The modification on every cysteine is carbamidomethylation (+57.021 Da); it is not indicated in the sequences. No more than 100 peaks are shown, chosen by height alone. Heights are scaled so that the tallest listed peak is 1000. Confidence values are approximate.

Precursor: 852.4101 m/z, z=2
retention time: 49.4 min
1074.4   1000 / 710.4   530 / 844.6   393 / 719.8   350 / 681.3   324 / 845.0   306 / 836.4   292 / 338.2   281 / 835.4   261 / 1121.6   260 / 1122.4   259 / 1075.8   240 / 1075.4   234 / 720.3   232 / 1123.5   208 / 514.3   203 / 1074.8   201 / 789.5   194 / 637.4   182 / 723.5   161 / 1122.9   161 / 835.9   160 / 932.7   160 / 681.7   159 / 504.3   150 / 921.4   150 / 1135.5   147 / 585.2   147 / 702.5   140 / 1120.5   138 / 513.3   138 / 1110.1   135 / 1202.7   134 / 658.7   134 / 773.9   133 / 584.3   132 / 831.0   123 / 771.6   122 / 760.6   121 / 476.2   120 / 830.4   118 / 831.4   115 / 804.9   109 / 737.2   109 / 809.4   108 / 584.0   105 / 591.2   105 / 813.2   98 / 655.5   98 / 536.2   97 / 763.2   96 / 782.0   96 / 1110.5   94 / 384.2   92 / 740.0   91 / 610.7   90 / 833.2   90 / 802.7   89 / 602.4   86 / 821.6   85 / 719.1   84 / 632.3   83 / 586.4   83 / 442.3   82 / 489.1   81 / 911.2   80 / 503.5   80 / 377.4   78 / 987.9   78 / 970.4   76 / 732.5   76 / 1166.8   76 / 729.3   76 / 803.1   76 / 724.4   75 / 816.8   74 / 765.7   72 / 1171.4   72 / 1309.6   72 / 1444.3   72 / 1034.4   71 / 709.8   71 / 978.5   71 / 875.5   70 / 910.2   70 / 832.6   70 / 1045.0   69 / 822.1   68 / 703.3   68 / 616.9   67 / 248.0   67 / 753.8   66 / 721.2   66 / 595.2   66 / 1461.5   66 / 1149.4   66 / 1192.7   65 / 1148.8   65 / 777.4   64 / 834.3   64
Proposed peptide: (ac)-AVASAAAPSTDSSTQAAR (probable, 90%)
Modifications: acetylation on the N-terminus | Mass error: -3.8 ppm | Intensity explained: 10% | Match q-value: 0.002 | Protein match: Ribosomal RNA-processing protein 14/surfeit locus protein 6 C-terminal domain-containing protein (AB1Y20_021239, A0AB34JHR5) | Precursor neutral mass: 1702.806 Da | Order not fixed by the main ion series: A1-A5, S9-T10, S12-R18
Peak identities: 720.3 [y7], 835.4 [y8 +D], 1120.5 [y11 +PST], 442.3 [b5], 513.3 [b6 +A], 584.3 [b7 +A], 681.3 [b8 +P], 721.2 [y7 13C]

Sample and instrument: This sample is of Prymnesium parvum origin. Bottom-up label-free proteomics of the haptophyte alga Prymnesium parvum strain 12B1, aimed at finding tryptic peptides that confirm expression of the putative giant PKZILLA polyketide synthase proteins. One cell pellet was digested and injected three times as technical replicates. Conditions of this sample: strain: 12B1; material: lyophilized cell pellet; extract: tryptic peptides (urea/SDS lysate). Protein digestion was performed with trypsin. These are CID spectra acquired on Orbitrap Fusion. Fragments were measured at unit resolution, so match them within 0.5 m/z.